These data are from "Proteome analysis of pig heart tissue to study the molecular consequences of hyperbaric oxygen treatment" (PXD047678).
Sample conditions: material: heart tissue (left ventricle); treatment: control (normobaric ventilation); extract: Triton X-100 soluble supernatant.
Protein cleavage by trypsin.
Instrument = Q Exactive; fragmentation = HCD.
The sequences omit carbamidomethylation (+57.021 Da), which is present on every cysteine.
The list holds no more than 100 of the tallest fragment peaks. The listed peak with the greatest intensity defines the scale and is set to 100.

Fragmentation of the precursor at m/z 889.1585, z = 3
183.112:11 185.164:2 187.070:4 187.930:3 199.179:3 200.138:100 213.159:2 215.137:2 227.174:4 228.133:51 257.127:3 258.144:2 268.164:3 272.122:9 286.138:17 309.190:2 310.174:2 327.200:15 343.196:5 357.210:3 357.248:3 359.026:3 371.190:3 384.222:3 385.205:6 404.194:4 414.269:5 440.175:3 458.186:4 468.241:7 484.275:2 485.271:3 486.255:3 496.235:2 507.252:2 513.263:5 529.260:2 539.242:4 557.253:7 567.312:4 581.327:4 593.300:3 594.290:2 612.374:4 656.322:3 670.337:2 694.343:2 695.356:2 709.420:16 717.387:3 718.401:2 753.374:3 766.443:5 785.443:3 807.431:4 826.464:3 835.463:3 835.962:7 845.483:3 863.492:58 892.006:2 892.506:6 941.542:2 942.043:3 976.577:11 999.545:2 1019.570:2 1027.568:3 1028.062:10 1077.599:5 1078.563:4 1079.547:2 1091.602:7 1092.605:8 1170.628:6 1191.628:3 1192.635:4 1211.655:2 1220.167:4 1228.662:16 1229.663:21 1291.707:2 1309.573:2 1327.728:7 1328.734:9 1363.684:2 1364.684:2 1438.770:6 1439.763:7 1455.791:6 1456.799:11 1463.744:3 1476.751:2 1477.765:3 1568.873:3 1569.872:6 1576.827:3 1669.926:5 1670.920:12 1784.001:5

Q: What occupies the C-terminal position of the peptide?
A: Residue: lysine (K).

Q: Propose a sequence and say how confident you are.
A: NIVGEVGDVITIQVHDIPGPPTGPIK
Assignment confidence: confident, 99%
Other candidates: none close

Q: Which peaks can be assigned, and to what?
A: 185.164 internal-IV-CO; 187.070 internal-GE; 200.138 a2; 213.159 internal-IV; 215.137 internal-IT; 228.133 b2; 268.164 internal-IPG; 272.122 internal-VGD; 286.138 internal-VGE; 309.190 b3-H2O; 310.174 b3-NH3; 327.200 b3; 343.196 internal-TIQ; 357.248 y3; 371.190 internal-VGDV; 384.222 b4; 385.205 internal-VGEV; 414.269 y4; 485.271 a5; 496.235 b5-NH3; 507.252 internal-PGPPTG; 513.263 b5; 612.374 y6; 709.420 y7; 766.443 y8; 826.464 y16-H2O++; 835.463 y16++; 845.483 y9-H2O; 863.492 y9; 892.006 y17++; 941.542 y18++; 942.043 y18++ isotope; 976.577 y10; 1027.568 y20++; 1091.602 y11; 1092.605 y11 isotope; 1228.662 y12; 1229.663 y12 isotope; 1327.728 y13; 1328.734 y13 isotope; 1438.770 y14-NH3; 1439.763 y14-NH3 isotope; 1455.791 y14; 1456.799 y14 isotope; 1568.873 y15; 1669.926 y16

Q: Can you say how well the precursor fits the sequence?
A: Calculation gives m/z 889.1568, hence an error of +1.9 ppm.

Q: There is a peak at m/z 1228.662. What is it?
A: Identity of m/z 1228.662: y12 - the last 12 residues (HDIPGPPTGPIK), charge 1+.